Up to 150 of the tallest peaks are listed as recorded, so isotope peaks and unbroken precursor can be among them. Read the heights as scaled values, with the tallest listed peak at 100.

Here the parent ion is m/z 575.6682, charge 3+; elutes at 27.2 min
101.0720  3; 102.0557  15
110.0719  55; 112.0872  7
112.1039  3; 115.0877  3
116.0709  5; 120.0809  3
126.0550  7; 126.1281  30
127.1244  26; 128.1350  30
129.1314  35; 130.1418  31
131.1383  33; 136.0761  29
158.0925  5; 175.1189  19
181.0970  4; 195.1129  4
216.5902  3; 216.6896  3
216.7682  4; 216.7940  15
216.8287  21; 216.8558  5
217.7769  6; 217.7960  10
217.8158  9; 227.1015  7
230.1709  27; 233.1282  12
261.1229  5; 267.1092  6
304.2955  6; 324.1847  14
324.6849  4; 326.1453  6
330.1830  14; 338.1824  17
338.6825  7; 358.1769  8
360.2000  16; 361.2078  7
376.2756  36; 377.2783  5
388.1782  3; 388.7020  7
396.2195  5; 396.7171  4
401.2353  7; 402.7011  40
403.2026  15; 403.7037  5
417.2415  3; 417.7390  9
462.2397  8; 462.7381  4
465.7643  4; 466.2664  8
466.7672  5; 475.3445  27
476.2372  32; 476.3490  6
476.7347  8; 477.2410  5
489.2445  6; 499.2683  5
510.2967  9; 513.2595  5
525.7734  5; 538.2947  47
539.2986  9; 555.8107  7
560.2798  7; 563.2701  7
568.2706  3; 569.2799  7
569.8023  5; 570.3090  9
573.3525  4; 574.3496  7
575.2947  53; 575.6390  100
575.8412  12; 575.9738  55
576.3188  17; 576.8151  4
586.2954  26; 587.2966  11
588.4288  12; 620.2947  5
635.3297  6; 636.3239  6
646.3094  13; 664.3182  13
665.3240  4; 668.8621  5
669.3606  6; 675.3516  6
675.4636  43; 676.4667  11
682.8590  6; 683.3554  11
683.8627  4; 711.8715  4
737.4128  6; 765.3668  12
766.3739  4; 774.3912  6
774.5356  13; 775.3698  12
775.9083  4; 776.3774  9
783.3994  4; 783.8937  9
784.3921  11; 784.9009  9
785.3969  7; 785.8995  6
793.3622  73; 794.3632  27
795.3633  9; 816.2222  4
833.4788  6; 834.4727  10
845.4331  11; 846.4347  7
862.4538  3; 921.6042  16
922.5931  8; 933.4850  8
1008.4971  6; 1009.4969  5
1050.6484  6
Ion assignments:
mz,ion
376.28,y1 +K(+229.16)
475.34,y2 +V
588.43,y3 +L
675.46,y4 +S
774.54,y5 +V
921.60,y6 +F
1050.65,y7 +E
401.24,b2 +(+229.16)-GN
538.29,b3 +H
675.35,b4 +H
338.18,b4²⁺
402.70,b5²⁺ +E
476.24,b6²⁺ +F
525.77,b7²⁺ +V
569.28,b8²⁺ +S
560.28,b8-H2O²⁺
510.30,a3
102.06,E immonium
110.07,H immonium
120.08,F immonium
230.17,intact tag
126.13,reporter ion
127.12,reporter ion
128.14,reporter ion
129.13,reporter ion
130.14,reporter ion
131.14,reporter ion
338.68,b4²⁺ M+1
377.28,y1 M+1
403.20,b5²⁺ M+1
403.70,b5²⁺ M+2
476.35,y2 M+1
476.73,b6²⁺ M+1
477.24,b6²⁺ M+2
539.30,b3 M+1
676.47,y4 M+1
Peptide call: (+229.16)-GNHHEFVSLVK(+229.16) - 0.99
Calculated monoisotopic mass: 1723.9775 Da
Share of listed intensity explained: 40%
Bonds covered: 9 of 10
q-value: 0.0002
Precursor neutral mass: 1723.983 Da

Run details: The sample under study is from Rattus norvegicus. The sample: material: adenohypophysis; multiplexed conditions: negative control and GnRH (gonadorelin) treated. Proteins were subjected to digestion with trypsin. Precursors were fragmented using HCD; instrument: Q Exactive HF.